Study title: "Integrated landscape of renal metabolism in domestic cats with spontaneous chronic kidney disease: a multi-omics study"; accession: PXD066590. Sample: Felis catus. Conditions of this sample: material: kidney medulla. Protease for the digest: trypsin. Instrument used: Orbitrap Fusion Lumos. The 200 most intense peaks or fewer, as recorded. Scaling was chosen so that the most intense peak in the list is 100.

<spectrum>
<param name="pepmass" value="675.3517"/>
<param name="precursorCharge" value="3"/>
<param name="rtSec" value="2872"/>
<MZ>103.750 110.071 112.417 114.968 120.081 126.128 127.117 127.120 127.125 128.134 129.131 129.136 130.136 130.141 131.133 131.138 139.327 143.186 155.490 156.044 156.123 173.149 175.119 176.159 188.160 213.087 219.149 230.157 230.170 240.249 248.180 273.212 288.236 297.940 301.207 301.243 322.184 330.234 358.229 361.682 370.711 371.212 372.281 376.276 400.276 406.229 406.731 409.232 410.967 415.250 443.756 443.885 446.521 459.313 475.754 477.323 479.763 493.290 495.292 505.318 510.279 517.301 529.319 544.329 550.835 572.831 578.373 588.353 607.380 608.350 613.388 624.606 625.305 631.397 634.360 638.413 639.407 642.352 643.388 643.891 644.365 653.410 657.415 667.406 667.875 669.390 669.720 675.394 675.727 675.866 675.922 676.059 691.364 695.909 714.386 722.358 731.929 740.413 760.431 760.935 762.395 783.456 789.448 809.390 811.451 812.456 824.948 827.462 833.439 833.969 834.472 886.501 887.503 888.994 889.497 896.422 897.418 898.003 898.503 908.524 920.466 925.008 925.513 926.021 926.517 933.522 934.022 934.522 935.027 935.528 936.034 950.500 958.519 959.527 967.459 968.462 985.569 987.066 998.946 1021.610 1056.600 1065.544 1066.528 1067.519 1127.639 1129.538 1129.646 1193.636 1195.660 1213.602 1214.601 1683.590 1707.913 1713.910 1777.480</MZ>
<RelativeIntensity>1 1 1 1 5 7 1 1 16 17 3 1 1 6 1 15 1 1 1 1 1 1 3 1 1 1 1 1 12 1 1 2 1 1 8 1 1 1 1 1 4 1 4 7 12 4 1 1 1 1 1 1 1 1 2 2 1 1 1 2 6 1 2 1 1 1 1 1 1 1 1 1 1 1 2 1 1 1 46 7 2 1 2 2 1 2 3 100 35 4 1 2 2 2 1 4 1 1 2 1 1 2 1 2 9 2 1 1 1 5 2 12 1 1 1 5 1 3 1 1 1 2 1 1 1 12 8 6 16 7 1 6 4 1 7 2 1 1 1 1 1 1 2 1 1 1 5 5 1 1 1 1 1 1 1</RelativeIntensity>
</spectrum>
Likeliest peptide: [TMT6plex]-GIENPAFVASSPDTPHR
Confidence in the match: secure
Monoisotopic mass: 2023.0326 Da
Explained intensity: 28%
Backbone bonds with an ion: 13 of 16
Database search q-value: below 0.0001
From protein: Solute carrier organic anion transporter family member (SLCO4A1, A0ABI7WKT5)
Precursor neutral mass: 2023.033 Da
Order not fixed by the main ion series: G1-I2, N4-P5, P15-H16
Marked peaks: 110.071 -> imm H, 120.081 -> imm F, 126.128 -> reporter ion, 127.120 -> reporter ion, 127.125 -> reporter ion, 128.134 -> reporter ion, 129.131 -> reporter ion, 129.136 -> reporter ion, 130.136 -> reporter ion, 130.141 -> reporter ion, 131.133 -> reporter ion, 131.138 -> reporter ion, 175.119 -> y1, 230.170 -> cleaved tag, 361.682 -> y6^2, 372.281 -> a2, 400.276 -> b2, 409.232 -> y3, 510.279 -> y4, 529.319 -> b3, 625.305 -> y5, 722.358 -> y6, 740.413 -> b5, 783.456 -> a6, 809.390 -> y7, 811.451 -> b6, 812.456 -> b6+i, 896.422 -> y8, 897.418 -> y8+i, 958.519 -> b7, 959.527 -> b7+i, 967.459 -> y9, 968.462 -> y9+i, 1066.528 -> y10, 1213.602 -> y11, 1214.601 -> y11+i